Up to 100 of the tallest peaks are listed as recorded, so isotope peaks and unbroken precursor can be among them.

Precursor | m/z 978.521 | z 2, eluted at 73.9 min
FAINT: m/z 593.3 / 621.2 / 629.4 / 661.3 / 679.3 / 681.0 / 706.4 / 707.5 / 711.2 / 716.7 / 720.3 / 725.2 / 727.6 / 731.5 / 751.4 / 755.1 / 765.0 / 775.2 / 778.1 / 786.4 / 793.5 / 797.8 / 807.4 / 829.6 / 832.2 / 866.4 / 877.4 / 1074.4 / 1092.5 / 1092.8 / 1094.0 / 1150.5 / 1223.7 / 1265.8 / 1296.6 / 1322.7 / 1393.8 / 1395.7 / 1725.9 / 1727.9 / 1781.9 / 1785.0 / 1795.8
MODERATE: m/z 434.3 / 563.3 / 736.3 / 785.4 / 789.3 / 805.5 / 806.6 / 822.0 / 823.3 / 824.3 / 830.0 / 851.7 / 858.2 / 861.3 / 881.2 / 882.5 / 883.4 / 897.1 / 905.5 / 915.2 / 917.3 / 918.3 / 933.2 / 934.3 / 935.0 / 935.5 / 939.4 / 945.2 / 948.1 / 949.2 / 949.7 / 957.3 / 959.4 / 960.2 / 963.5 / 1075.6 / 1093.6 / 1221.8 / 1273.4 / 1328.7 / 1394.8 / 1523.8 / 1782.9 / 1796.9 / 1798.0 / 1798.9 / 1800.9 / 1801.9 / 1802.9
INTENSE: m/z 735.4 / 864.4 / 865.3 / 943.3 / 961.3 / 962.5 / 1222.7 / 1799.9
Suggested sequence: [TMTpro]-EEGDELPPGVNQLVR (very high, 99%)
Chemical formula: C78[13C]7H139N21[15N]2O29 | Theoretical neutral mass: 1955.0285 Da | Explained intensity: 23% | Bond coverage: 8 of 14 | From protein: DNA-directed RNA polymerase subunit beta (rpoB, A0A291QE99) | Position in protein: 842-856 | Protein's organism: Streptomyces formicae
Assignments: 629.4 y5 | 785.4 y7 | 882.5 y8 | 1092.8 y10 | 1221.8 y11 | 1393.8 y13 | 434.3 b1 | 563.3 b2 | 735.4 b4 | 864.4 b5 | 1074.4 b7 | 1781.9 b14 | 1075.6 y10-NH3 | 959.4 b6-H2O | 949.7 a6 | 736.3 b4 M+1 | 865.3 b5 M+1

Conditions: The material is from Streptomyces formicae. Conditions of this sample: material: whole-cell biomass; medium: SFM agar; time: 5 days growth. Peptides were generated by digestion with trypsin. Mass spectrometer: Orbitrap Eclipse. Fragmentation method: CID. Low-resolution MS/MS; allow 0.5 m/z on fragment masses.